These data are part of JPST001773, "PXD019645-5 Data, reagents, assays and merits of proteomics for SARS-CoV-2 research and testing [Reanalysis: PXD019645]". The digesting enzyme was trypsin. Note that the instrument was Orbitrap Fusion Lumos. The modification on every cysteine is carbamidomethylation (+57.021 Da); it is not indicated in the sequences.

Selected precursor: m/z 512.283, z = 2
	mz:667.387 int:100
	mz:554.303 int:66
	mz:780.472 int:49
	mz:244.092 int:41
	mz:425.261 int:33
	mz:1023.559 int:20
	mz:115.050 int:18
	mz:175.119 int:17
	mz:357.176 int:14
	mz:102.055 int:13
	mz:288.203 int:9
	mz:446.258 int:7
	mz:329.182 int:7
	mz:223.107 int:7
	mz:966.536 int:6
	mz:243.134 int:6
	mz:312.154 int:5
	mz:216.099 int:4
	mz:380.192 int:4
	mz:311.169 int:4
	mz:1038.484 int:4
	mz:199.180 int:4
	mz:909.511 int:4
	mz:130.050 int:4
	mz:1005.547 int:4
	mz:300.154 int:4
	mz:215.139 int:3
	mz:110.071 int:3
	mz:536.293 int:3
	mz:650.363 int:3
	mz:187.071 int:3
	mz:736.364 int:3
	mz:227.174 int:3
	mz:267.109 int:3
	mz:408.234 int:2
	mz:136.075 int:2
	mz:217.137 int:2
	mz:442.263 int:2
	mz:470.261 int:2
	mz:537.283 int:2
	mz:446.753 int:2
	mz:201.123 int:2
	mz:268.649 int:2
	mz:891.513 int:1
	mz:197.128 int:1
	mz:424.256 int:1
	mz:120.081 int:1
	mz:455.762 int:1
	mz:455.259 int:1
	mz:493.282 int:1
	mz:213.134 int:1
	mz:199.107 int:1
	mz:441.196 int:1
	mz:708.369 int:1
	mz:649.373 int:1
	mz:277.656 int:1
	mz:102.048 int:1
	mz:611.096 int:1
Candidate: GGELLEHIR
Confidence: 0.99
Modifications: none
Molecular formula: C44H74N14O14
Explained intensity: 91%
Measured neutral mass: 1022.551 Da
Order taken from the database: none
Interpreted peaks: 175.119 (y1), 288.203 (y2), 425.261 (y3), 554.303 (y4), 277.656 (y4^2), 667.387 (y5), 780.472 (y6), 909.511 (y7), 455.259 (y7^2), 966.536 (y8), 115.050 (b2), 244.092 (b3), 357.176 (b4), 470.261 (b5), 736.364 (b7), 408.234 (y3-NH3), 536.293 (y4-H2O), 537.283 (y4-NH3), 268.649 (y4-H2O^2), 649.373 (y5-H2O), 650.363 (y5-NH3), 446.258 (y7-H2O^2), 216.099 (a3), 329.182 (a4), 442.263 (a5), 708.369 (a7), 1023.559 (p), 187.071 (internal GE), 199.180 (internal LL-CO), 215.139 (internal EL-CO), 227.174 (internal LL), 243.134 (internal EL), 267.109 (internal EH), 300.154 (internal GEL), 380.192 (internal LEH), 102.055 (immonium E), 110.071 (immonium H), 455.762 (y7^2 iso1)